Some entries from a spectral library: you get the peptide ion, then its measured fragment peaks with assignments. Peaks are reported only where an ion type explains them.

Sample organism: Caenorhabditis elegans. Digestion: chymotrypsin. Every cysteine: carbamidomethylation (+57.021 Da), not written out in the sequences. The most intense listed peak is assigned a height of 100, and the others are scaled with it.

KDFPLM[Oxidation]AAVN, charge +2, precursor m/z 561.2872
748.3710:100 b6
133.0609:88 y1
120.0805:52 F immonium
819.4094:47 b7
601.3360:41 b5
890.4467:37 b8
244.1294:29 b2
358.1801:23 int PLM[Oxidation]
500.2544:22 int PLM[Oxidation]AA
232.1293:21 y2
826.4459:21 b8-CH4SO
226.1192:20 b2-H2O
242.1502:18 int AAV
Probability: 99%

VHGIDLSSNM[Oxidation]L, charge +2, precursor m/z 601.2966
237.1347:100 b2
635.3524:61 b6
923.4564:46 b9
294.1566:40 b3
215.1392:36 y2-CH4SO
279.1370:33 y2
522.2683:33 b5
791.4057:29 b8-H2O
722.3840:25 b7
905.4492:24 b9-H2O
110.0710:24 H immonium
209.1399:21 a2
704.3738:20 b7-H2O
809.4164:19 b8
1038.5239:18 y10-CH4SO
407.2409:18 b4
286.1402:15 int GID
423.1997:14 int HGID
607.3582:14 a6
Probability: 99%

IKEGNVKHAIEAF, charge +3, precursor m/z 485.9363
166.0865:100 y1
977.5540:33 b9
237.1238:22 y2
949.5601:18 a9
1062.6440:14 a10
242.1867:12 b2
371.2298:9 b3
888.5066:7 b8-H2O
451.2311:7 int HAIE
1090.6398:5 b10
1219.6803:5 b11
Probability: 98%

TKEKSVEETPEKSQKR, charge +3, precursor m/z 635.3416
872.4960:100 y7
1674.8691:35 y14
973.5452:28 y8
1417.7290:26 y12
646.4008:22 y5
1656.8596:20 y14-H2O
1231.6294:20 y10
1545.8271:19 y13
518.3060:19 y4
775.4440:15 y6
230.1501:14 b2
1102.5864:13 y9
175.1190:11 y1
1330.7003:11 y11
1032.5236:10 b9
227.1029:8 int PE
931.4725:6 b8
323.7026:6 y5++
359.1936:6 b3
341.1823:6 b3-H2O
159.1128:5 int SV-CO
865.4553:5 b15++
802.4344:5 b7
1014.5076:4 b9-H2O
764.9060:4 y13-NH3++
199.1078:4 int TP
187.1074:4 int SV
855.4669:4 y7-NH3
Probability: 99%

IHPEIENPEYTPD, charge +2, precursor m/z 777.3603
231.0977:100 y2
833.4160:36 b7
583.2733:18 int PEIEN
251.1505:18 b2
1059.5109:18 b9
227.1029:17 int PE
136.0758:14 Y immonium
332.1456:14 y3
469.2303:10 int PEIE
199.1079:10 int TP
719.3731:10 b6
340.1871:8 int PEI
477.2469:6 b4
1222.5721:6 b10
590.3309:6 b5
1305.6123:6 b11-H2O
390.1672:5 int PEY
Probability: 99%